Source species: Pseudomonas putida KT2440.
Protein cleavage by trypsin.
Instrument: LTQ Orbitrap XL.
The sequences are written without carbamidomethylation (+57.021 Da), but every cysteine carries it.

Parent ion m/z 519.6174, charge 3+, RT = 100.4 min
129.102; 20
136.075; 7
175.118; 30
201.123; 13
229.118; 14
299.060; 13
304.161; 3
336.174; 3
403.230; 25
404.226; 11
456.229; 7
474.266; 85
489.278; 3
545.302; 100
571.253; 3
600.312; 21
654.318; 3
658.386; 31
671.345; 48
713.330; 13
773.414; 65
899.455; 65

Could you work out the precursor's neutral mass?
The m/z less the proton mass (1.00728), all multiplied by 3, is 1555.830 Da.

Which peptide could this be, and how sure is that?
KATNGQALDLAAVER (confidence 99%)

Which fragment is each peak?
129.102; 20 ?
136.075; 7 ?
175.118; 30 y_1
201.123; 13 LD-CO internal
229.118; 14 LD internal
299.060; 13 ?
304.161; 3 y_2
336.174; 3 b_7^2+
403.230; 25 y_3
404.226; 11 ?
456.229; 7 ?
474.266; 85 y_4
489.278; 3 ?
545.302; 100 y_5
571.253; 3 ?
600.312; 21 b_6
654.318; 3 b_7-NH3
658.386; 31 y_6
671.345; 48 b_7
713.330; 13 ?
773.414; 65 y_7
899.455; 65 b_9

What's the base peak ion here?
Assignment for m/z 545.302: y_5, i.e. the last 5 residues (AAVER), charge 1+.

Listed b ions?
b6, b7 and b9.

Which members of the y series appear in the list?
y1, y2, y3, y4, y5, y6 and y7.